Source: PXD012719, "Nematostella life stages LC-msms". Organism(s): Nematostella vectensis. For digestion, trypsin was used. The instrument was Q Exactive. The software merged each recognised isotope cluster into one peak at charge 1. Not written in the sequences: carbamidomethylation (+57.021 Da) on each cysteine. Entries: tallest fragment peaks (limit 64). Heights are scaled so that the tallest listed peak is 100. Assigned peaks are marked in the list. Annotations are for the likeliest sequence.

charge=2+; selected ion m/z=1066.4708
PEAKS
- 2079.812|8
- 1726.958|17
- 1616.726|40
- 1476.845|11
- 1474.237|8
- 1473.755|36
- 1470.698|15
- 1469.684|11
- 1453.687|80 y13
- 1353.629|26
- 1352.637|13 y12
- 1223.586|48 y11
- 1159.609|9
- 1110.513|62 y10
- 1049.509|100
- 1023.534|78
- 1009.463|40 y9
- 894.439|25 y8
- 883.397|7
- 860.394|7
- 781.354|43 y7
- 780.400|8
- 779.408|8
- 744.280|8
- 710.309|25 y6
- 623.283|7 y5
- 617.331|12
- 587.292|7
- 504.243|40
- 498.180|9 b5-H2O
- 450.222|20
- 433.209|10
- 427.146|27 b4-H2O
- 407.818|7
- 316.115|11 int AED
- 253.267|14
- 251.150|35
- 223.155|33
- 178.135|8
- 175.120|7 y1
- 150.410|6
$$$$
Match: EAEDAYTEITDLASTEMSR
Confidence in the match: very high
Runners-up: none found
Mods: none; Precursor neutral mass: 2130.927 Da